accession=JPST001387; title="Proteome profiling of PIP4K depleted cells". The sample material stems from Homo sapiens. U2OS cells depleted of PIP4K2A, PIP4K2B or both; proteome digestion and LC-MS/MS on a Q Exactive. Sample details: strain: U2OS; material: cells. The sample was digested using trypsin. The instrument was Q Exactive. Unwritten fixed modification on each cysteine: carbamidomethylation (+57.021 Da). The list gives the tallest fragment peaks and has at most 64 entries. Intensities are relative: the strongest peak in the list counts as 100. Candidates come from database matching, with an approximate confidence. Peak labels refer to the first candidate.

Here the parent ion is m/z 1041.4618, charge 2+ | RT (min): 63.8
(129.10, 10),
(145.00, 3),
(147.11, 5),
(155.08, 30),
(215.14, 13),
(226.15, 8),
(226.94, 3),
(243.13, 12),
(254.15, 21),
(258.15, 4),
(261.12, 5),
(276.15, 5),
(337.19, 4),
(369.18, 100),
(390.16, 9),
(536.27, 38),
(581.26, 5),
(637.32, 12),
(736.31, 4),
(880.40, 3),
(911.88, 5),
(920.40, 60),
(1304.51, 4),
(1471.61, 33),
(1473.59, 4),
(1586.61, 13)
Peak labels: 147.11 [y1] | 276.15 [y2] | 536.27 [y4] | 637.32 [y5] | 880.40 [y7] | 1471.61 [y12] | 736.31 [y12++] | 920.40 [y16++] | 243.13 [b2] | 129.10 [y1-H2O] | 258.15 [y2-H2O] | 911.88 [y16-NH3++] | 215.14 [a2] | 155.08 [int(PG)] | 254.15 [int(PGV)] | 261.12 [int(PY)] | 369.18 [int(PGVD)] | 390.16 [int(PYE)] | 581.26 [int(PGVDPD)]
Candidate: IEPGVDPDDTYNETPYEK [high]
Calculated mass: 2080.9113 Da
Error: -1.1 ppm
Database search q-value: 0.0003
Source protein: Aminopeptidase B (RNPEP, Q9H4A4)
Organism: Homo sapiens